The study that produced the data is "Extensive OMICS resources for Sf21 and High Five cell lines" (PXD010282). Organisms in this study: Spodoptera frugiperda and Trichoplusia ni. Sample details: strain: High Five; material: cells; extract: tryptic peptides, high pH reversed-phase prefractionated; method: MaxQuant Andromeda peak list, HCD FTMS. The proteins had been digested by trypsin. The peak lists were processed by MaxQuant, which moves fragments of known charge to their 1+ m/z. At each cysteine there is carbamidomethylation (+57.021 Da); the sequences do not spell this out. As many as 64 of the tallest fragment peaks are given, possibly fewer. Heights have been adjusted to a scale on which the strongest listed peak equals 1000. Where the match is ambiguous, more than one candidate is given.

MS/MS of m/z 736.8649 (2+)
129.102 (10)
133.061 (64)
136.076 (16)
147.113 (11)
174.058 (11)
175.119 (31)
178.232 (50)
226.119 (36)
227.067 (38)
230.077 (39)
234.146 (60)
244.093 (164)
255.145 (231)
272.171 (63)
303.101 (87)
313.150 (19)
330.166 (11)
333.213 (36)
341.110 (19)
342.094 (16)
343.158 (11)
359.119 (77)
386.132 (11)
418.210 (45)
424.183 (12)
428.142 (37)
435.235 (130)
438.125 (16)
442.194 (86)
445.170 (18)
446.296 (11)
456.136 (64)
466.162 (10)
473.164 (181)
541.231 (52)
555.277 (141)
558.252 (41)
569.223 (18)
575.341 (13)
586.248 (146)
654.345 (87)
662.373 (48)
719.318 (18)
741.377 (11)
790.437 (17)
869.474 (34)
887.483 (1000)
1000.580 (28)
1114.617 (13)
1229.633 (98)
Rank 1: DQDNIPQSEIVSK
P(correct): 99%
Other contenders: n/a
Theoretical neutral mass: 1471.7155 Da | Share of listed intensity explained: 73% | Bond coverage: 11 of 12 | Source protein: Nesprin-1-like isoform X1 (LOC113497210, A0A7E5VVT2) | Location: 9424-9436 | Species: Trichoplusia ni | Precursor neutral mass: 1471.715 Da | Order not fixed by the main ion series: D1-Q2
Matched peaks:
147.113,y1
234.146,y2
333.213,y3
446.296,y4
575.341,y5
662.373,y6
790.437,y7
887.483,y8
1114.617,y10
1229.633,y11
244.093,b2
359.119,b3
473.164,b4
586.248,b5
129.102,y1-H2O
869.474,y8-H2O
227.067,b2-NH3
341.110,b3-H2O
342.094,b3-NH3
456.136,b4-NH3
569.223,b5-NH3
445.170,a4
558.252,a5
226.119,internal-PQ
230.077,internal-DN
313.150,internal-PQS
330.166,internal-SEI
442.194,internal-PQSE
555.277,internal-PQSEI
654.345,internal-PQSEIV